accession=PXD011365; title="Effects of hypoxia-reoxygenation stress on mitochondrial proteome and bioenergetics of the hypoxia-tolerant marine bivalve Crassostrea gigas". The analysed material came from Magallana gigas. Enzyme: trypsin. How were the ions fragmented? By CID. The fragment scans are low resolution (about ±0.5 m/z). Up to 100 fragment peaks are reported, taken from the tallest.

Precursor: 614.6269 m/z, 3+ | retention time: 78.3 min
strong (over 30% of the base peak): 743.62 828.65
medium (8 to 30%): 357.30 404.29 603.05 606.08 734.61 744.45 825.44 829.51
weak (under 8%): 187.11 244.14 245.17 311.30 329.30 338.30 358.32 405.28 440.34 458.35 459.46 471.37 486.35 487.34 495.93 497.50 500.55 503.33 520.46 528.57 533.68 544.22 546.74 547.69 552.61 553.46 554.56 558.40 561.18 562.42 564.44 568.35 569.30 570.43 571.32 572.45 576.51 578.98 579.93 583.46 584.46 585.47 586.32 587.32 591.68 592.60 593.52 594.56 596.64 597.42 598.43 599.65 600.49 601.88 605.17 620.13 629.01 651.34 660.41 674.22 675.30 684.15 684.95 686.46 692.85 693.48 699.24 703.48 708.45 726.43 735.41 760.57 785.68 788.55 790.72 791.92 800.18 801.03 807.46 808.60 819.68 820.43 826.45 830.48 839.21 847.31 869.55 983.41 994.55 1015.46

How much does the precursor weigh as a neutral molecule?
The m/z less the proton mass (1.00728), all multiplied by 3, is 1840.859 Da.

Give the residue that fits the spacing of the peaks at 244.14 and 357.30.
Taking the difference yields 113.16, in agreement with leucine or isoleucine (L/I), residue mass 113.08.

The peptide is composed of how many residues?
16 amino acid residues.

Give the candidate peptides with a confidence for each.
DAGITQEHQYIDLHTT
Confidence: almost certain

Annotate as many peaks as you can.
| m/z | ion |
|---|---|
| 471.37 | y4 |
| 564.44 | y9^2 |
| 692.85 | y11^2 |
| 743.62 | y12^2 |
| 800.18 | y13^2 |
| 828.65 | y14^2 |
| 187.11 | b2 |
| 244.14 | b3 |
| 357.30 | b4 |
| 572.45 | b10^2 |
| 686.46 | b12^2 |
| 734.61 | y12-18^2 or b13-17^2 |
| 358.32 | b4 M+1 |

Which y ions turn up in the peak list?
y4, y9, y11, y12, y13 and y14.